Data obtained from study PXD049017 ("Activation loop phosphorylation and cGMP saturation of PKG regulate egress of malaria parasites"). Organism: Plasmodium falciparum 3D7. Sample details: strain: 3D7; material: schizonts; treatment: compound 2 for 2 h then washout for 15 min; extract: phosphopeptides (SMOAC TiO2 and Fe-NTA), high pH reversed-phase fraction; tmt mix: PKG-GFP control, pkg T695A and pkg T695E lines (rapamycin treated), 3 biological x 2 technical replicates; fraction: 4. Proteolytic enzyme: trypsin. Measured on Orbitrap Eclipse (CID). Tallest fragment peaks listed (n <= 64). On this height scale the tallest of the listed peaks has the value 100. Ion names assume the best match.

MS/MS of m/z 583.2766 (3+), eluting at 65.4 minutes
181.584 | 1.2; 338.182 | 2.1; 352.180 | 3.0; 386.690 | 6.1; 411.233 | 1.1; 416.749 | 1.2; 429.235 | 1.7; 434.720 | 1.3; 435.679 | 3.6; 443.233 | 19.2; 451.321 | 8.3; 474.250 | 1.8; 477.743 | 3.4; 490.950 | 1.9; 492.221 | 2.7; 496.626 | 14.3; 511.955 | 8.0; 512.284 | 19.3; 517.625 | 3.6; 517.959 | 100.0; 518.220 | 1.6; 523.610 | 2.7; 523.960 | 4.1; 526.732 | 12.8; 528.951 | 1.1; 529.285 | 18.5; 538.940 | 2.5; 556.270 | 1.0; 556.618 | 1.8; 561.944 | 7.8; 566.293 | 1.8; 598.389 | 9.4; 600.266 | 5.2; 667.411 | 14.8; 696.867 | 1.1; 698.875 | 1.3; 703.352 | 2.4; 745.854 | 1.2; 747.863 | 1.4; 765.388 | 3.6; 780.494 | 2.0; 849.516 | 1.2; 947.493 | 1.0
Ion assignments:
451.32  y1
598.39  y2
765.39  y3
566.29  b2
703.35  b3
352.18  b3(2+)
435.68  b4(2+)
492.22  b5(2+)
667.41  y3-98
780.49  y4-98
947.49  y5-98
474.25  y5-98(2+)
386.69  b4-98(2+)
443.23  b5-98(2+)
526.73  b6-98(2+)
600.27  b7-98(2+)
561.94  p-64(3+)
Match: [+304.2071]-M[+15.9949]NHS[+79.9663]LS[+79.9663]FK[+304.2071]
Confidence in the match: 99%
Molecular formula: C58[13C]14H118N14[15N]4O25P2S | Precursor mass error: +1.0 ppm | Explained intensity: 35% | Bond coverage: 6 of 7 | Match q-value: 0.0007 | Protein match: Glutamate dehydrogenase, putative (PF3D7_0802000, Q8IAM0) | Position in protein: 1200-1207